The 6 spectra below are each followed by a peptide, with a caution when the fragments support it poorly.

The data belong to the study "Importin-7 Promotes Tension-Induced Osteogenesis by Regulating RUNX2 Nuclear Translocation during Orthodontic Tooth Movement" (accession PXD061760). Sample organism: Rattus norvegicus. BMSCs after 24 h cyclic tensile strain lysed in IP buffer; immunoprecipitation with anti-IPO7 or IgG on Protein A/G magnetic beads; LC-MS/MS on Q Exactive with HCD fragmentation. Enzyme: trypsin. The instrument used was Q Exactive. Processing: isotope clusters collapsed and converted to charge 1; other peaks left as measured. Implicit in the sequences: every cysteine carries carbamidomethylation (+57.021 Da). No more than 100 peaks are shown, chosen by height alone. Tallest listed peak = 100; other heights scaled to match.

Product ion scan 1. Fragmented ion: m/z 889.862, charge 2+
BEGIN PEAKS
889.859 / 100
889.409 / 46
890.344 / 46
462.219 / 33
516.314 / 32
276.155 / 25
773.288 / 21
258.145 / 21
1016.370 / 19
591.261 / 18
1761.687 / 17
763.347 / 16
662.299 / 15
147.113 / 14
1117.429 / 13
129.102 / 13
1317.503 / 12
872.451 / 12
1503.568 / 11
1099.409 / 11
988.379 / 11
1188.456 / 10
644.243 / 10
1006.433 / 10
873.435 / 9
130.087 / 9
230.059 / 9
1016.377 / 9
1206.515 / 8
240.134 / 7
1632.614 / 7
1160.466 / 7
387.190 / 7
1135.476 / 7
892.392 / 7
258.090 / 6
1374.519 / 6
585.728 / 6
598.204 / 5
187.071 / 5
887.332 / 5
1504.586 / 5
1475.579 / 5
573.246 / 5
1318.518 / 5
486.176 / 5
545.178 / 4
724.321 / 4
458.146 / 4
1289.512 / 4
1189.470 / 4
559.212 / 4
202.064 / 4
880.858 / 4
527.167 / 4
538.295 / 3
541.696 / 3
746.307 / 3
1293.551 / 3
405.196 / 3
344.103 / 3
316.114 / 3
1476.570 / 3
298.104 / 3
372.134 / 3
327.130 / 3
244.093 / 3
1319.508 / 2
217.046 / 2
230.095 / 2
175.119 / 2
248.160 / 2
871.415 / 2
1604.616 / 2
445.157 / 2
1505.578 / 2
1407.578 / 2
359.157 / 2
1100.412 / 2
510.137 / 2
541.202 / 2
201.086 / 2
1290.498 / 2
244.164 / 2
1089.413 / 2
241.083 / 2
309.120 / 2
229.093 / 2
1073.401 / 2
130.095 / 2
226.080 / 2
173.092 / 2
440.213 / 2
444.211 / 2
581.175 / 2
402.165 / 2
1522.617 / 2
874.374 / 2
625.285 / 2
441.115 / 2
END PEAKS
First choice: none found

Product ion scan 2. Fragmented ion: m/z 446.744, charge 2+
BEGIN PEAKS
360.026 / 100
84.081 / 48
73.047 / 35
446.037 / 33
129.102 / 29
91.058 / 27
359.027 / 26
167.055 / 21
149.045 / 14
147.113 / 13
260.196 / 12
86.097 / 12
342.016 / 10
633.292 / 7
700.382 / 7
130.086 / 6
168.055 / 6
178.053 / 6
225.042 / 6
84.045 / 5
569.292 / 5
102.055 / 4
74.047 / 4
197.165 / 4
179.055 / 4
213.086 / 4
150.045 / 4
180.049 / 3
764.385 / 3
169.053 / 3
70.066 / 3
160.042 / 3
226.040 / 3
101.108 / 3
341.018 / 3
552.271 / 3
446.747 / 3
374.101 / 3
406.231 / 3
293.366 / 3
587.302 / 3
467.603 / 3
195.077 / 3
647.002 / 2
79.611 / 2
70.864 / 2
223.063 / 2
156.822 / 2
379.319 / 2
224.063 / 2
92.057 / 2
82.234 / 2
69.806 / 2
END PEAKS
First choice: KLEM(+15.99)DLK, probability 0.25 / KM(+15.99)EIDLK, probability 0.20 / something unlisted, probability 0.55
More than one sequence is compatible with the scan.
Marked peaks (best match):
y(1) 147.113
y(2) 260.196
y(6) 764.385
b(5) 633.292
y(1)-H2O 129.102
y(1)-NH3 130.086
y(5)-CH4SO 587.302
b(5)-CH4SO 569.292
a(1) 101.108
precursor 2+ 446.747
imm. E-H2O 84.045
imm. K-NH3 84.081
imm. L/I 86.097
imm. E 102.055

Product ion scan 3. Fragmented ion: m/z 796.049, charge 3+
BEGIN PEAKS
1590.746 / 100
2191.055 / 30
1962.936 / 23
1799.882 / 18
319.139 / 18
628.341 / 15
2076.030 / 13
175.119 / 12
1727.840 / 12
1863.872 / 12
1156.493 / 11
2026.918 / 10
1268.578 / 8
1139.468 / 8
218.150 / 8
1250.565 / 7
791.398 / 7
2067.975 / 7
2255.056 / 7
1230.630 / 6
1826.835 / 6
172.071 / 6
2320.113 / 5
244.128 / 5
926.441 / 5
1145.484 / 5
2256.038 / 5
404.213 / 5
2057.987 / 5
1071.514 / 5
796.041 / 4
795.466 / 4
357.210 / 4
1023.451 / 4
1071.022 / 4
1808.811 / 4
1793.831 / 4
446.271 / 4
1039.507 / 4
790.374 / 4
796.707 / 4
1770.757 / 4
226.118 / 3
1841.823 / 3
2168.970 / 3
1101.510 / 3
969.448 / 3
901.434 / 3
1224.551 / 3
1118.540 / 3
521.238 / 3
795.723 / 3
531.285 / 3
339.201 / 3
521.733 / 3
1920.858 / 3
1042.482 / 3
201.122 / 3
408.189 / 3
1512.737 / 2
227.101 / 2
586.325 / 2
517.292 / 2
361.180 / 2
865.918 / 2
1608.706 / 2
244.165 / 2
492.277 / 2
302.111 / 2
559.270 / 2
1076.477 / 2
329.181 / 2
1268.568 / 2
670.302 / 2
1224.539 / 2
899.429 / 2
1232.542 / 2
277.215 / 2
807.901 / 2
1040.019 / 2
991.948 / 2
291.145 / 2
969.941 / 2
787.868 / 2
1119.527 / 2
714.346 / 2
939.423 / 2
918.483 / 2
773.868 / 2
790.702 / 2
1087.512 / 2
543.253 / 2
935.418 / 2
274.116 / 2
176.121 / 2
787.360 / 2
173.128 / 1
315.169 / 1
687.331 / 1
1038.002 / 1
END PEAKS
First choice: NGFIQSLKDDPSQSTNVLGEAK with a potassium ion in place of a proton (+37.956 Da) (unlocalised), probability 0.40 / something unlisted, probability 0.60
Marked peaks:
y(2) 218.150
y(4) 404.213
y(5) 517.292
y(9) 918.483
y(12) 1230.630
y(17) 1826.835
y(19) 2067.975
b(2) 172.071
b(3) 319.139
b(9) 2+ 521.238
b(10) 1156.493
b(16) 1770.757
b(17) 2+ 935.418
b(18) 2+ 991.948
b(20) 2168.970
y(2)-NH3 201.122
y(3)-H2O 329.181
y(15)-H2O 1608.706
y(17)-H2O 1808.811
y(18)-NH3 2+ 969.448
y(21)-NH3 2255.056
b(3)-NH3 302.111
b(5)-NH3 543.253
b(9)-H2O 1023.451
b(10)-NH3 1139.468
b(20)-NH3 2+ 1076.477
a(3) 291.145
precursor-NH3 3+ 790.374
precursor 3+ 796.041
precursor-NH3 3+ iso1 790.702

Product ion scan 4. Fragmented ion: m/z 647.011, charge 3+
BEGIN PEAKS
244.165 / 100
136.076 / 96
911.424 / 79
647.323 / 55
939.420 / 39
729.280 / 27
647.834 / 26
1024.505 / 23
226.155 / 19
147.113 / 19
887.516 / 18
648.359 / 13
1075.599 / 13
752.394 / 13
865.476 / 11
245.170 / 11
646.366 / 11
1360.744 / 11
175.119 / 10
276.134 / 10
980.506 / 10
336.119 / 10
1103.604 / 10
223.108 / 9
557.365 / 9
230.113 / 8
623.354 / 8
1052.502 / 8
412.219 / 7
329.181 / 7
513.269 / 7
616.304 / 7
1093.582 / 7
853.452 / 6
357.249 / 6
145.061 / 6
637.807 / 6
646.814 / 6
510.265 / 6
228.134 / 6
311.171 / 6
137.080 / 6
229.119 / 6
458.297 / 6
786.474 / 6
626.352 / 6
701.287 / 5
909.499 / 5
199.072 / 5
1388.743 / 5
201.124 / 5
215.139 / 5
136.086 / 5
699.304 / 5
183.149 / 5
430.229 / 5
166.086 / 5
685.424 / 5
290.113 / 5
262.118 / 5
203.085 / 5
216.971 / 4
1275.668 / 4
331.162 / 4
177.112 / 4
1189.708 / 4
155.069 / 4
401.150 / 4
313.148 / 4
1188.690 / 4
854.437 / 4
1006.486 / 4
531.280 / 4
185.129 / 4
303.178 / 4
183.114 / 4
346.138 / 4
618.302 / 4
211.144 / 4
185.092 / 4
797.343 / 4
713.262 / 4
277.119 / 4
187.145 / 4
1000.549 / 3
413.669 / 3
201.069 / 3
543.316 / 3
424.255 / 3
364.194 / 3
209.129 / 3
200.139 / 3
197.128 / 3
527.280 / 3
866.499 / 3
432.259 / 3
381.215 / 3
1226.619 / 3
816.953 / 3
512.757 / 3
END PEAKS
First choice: GSYGDLGGPIITTQVTIPK plus a sodium ion in place of a proton (+21.982 Da), site not determined, probability 0.90
Marked peaks:
y(1) 147.113
y(2) 244.165
y(3) 357.249
y(4) 458.297
y(5) 557.365
y(6) 685.424
y(7) 786.474
y(8) 887.516
b(2) 145.061
b(8) 729.280
b(10) 939.420
b(11) 1052.502
y(2)-H2O 226.155
b(3)-H2O 290.113
a(8) 701.287
a(10) 911.424
a(11) 1024.505
int LGG 228.134
int TQV-H2O 311.171
int TTQ-H2O 313.148
int TQV 329.181
int TTQ 331.162
int TTQV 430.229
imm. Y 136.076
imm. Y iso1 137.080
y(2) iso1 245.170

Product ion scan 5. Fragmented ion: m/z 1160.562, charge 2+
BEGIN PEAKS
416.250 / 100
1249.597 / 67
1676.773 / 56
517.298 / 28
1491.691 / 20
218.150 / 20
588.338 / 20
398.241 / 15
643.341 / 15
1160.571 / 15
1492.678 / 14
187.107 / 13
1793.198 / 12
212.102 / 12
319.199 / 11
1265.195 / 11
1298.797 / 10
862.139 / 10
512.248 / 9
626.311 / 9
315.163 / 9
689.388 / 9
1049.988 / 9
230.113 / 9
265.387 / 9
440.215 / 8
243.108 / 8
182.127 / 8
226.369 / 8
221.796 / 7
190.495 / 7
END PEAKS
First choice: SVQTNLGQNQGSSSQNTATPTAK with an M+1 precursor, probability 0.99
PTMs: none
Calculated mass: 2318.1098 Da
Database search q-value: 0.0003
Taxon: Rattus norvegicus
Marked peaks:
y(2) 218.150
y(3) 319.199
y(4) 416.250
y(5) 517.298
y(6) 588.338
y(7) 689.388
y(13) 1249.597
y(15) 1491.691
y(17) 1676.773
b(2) 187.107
b(3) 315.163
b(6) 643.341
y(4)-H2O 398.241
b(5)-H2O 512.248
b(6)-NH3 626.311
int QT-H2O 212.102
int QT 230.113
int QN 243.108

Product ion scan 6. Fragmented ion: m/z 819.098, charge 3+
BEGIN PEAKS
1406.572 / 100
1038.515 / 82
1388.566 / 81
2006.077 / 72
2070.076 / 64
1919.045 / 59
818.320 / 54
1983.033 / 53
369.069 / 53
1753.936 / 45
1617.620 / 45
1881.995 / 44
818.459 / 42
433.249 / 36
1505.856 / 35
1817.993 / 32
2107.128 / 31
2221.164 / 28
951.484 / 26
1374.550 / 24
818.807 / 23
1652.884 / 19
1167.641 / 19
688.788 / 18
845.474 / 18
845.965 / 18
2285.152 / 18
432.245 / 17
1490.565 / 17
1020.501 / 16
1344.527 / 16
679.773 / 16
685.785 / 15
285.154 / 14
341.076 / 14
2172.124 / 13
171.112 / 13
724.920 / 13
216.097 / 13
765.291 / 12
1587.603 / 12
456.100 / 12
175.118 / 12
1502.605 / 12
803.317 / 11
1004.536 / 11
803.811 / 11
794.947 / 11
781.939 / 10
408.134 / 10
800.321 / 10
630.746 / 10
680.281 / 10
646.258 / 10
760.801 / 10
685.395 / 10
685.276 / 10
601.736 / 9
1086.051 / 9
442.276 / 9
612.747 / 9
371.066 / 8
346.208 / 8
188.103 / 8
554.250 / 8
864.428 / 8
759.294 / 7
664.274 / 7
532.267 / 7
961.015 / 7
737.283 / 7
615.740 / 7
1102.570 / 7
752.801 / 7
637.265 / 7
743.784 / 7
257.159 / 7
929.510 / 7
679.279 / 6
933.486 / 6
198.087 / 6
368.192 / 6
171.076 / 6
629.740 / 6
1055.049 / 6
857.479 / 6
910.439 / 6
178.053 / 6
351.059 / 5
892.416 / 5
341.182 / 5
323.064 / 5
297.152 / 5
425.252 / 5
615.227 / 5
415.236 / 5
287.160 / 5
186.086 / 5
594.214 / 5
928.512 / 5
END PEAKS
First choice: VANTSTQTM(+15.99)GPR(+28.03)PAAAATAATPAVR, probability 0.85 / something unlisted, probability 0.15
PTMs: oxidation on M9 and dimethylation on R12
Calculated mass: 2454.2649 Da
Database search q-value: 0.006
Taxon: Rattus norvegicus
Marked peaks:
y(1) 175.118
y(4) 442.276
y(7) 685.395
y(9) 857.479
y(10) 928.512
y(13) 1167.641
y(15) 2+ 724.920
y(16) 1505.856
y(17) 1652.884
y(18) 1753.936
y(19) 1881.995
y(20) 1983.033
y(21) 2070.076
y(22) 2+ 1086.051
y(23) 2285.152
b(2) 171.112
b(3) 285.154
y(4)-NH3 425.252
y(19)-CH4SO 1817.993
y(20)-CH4SO 1919.045
y(21)-CH4SO 2006.077
y(22)-CH4SO 2107.128
y(23)-CH4SO 2221.164
b(4)-H2O 368.192
a(3) 257.159
int AATP 341.182